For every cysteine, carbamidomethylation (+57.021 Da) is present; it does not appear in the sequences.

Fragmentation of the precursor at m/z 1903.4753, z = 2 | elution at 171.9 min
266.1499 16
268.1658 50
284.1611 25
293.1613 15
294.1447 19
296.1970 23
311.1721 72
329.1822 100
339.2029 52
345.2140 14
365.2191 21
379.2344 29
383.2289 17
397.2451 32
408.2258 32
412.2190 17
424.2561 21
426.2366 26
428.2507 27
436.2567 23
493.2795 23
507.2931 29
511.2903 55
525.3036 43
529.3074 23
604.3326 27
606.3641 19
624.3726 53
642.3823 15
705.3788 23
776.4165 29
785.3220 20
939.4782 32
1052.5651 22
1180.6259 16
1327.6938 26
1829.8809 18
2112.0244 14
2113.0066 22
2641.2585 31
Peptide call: SLQVTLPVAASVPSSGLSPADCNNIFQLYATGTTTPK (0.90)
PTMs: only the fixed ones
Calculated monoisotopic mass: 3804.9244 Da
Precursor mass error: +3.1 ppm
Matched intensity: 63%
Cleavages seen: 12 of 36
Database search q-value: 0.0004
Observed mass: 3804.936 Da
Order not shown by the fragments: S1-Q3, T5-L6, P7-S18, P19-I25, G32-T34, T35-K37
Assignments: b3 = 329.18 | b3-H2O = 311.17 | b5-H2O = 511.29 | b6-H2O = 624.37 | internal-PVAA = 339.20 | internal-PVA = 268.17 | internal-PVAASV = 525.30 | y9 = 939.48 | y8 = 776.42 | b4 = 428.25 | y6 = 604.33 | y12 = 1327.69 | internal-PVAAS = 426.24 | internal-SVP = 284.16 | y7 = 705.38 | y10 = 1052.57 | internal-SVP-H2O = 266.15 | y11 = 1180.63 | b6 = 642.38 | y3 = 345.21 | y19 = 2112.02

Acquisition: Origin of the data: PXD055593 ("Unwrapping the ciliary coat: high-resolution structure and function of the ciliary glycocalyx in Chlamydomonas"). The sample was prepared from Chlamydomonas reinhardtii. Sample conditions: strain: M32; genotype: wild type; material: isolated cilia. Protein cleavage by trypsin. Instrument: Q Exactive HF, HCD.